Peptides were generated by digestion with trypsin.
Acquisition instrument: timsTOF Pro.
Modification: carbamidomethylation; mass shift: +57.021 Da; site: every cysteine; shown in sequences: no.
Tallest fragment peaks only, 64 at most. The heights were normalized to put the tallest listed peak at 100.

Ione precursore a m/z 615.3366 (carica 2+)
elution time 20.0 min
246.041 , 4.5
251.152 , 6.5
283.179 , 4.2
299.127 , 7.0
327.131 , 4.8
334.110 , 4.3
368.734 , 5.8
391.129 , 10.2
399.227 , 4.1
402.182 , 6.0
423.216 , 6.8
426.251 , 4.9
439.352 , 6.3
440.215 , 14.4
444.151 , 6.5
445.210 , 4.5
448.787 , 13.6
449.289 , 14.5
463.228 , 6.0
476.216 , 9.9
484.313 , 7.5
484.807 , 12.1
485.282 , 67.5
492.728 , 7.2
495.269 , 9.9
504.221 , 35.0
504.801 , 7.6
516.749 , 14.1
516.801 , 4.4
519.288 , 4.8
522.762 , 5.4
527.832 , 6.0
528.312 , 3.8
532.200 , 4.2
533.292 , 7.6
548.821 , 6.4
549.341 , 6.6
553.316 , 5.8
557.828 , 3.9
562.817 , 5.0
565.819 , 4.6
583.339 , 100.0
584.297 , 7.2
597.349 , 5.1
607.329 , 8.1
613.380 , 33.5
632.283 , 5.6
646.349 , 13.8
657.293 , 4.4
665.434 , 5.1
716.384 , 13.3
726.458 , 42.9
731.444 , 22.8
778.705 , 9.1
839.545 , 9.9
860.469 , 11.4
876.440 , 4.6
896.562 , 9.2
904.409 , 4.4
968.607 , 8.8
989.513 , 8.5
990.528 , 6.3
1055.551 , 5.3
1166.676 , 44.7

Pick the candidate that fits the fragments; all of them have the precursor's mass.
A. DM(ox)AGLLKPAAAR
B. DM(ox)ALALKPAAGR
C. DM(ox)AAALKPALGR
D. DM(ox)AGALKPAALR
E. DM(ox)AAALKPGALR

It's A: DM(ox)AGLLKPAAAR. Compare the matched b and y ions: 12 for A, 6 for B, 6 for C, 8 for D and 6 for E.

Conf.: confident, 99%
Peak labels: 327.131 [b4-CH4SO] | 334.110 [b3] | 391.129 [b4] | 440.215 [b5-CH4SO] | 448.787 [y9(2+)] | 449.289 [y9(2+) iso1] | 476.216 [a5] | 484.313 [y10(2+)] | 485.282 [y5] | 504.221 [b5] | 557.828 [y11(2+)] | 583.339 [prec-CH4SO(2+)] | 613.380 [y6] | 726.458 [y7] | 839.545 [y8] | 896.562 [y9] | 1055.551 [b11]